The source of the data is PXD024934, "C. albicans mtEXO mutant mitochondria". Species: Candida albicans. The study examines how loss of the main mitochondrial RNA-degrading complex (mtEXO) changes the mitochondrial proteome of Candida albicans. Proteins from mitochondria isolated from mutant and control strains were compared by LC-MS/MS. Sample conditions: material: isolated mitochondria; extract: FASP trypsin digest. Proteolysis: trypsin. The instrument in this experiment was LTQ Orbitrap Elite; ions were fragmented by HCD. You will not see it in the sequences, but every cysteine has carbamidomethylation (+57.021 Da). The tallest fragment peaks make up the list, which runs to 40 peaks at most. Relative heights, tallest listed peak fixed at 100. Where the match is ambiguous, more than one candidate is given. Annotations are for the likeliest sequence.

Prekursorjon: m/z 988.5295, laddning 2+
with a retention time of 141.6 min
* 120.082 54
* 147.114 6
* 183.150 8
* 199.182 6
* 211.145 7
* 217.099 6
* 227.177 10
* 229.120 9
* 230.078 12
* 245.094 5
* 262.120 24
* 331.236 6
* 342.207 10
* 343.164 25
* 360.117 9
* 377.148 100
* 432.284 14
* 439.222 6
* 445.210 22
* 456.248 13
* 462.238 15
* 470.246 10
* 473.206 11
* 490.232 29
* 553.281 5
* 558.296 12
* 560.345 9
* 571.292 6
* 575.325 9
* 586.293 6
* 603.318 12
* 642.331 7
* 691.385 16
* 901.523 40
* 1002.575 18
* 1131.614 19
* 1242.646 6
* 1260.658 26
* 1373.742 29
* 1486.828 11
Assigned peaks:
y1 +K	147.11
y3 +AI	331.24
y4 +T	432.28
y5 +Q	560.35
y6 +M	691.39
y8 +PI	901.52
y9 +T	1002.58
y10 +E	1131.61
y11 +E	1260.66
y12 +L	1373.74
y13 +L	1486.83
b2 +FN	262.12
b3 +D	377.15
b4 +L	490.23
b5 +L	603.32
y11-H2O	1242.65
b2-NH3	245.09
b3-NH3	360.12
b4-NH3	473.21
b5-NH3	586.29
a4	462.24
a5	575.33
internal PI-CO	183.15
internal LL-CO	199.18
internal PI	211.15
internal LL	227.18
internal DL	229.12
internal ND	230.08
internal NDL	343.16
internal NDLL	456.25
internal PIMQ	470.25
internal PIMQT	571.29
internal PIMQTA	642.33
immonium F	120.08
Ranking:
  FNDLLLEETPIMQTAIK: 0.99
Modifications: none
Chemical formula: C89H146N20O28S
Calculated monoisotopic mass: 1975.0336 Da
Mass error: +5.5 ppm
Matched intensity: 91%
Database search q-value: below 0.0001
Protein: Cytochrome b-c1 complex subunit 7, mitochondrial (QCR7, Q5ABS1)
Position in protein: 45-61
Species: Candida albicans